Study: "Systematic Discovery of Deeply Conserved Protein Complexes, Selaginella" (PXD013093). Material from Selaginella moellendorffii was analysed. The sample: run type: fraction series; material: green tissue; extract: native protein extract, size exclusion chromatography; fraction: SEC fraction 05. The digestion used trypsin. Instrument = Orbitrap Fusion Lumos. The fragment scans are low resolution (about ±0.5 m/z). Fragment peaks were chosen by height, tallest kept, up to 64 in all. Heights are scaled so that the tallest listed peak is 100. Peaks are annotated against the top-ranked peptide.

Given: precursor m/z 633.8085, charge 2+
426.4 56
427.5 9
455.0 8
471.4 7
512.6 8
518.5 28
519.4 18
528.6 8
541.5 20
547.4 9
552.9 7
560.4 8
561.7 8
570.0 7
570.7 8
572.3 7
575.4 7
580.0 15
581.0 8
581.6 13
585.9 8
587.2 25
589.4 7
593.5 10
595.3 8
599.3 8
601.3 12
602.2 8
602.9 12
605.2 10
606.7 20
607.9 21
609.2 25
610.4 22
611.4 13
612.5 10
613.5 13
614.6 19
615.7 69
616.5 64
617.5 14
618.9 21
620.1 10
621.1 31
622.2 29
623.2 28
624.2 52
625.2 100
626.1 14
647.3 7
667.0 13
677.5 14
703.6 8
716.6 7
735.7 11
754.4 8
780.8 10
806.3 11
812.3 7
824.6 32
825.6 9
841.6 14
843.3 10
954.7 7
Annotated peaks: y4 at 426.4, y11++ at 541.5, b9 at 841.6, prec-H2O++ at 625.2, y4 isotope at 427.5
Putative IDs: {"NAGPDDSLAPPGR": "95%"}
Theoretical neutral mass: 1265.6000 Da
Error: +1.9 ppm
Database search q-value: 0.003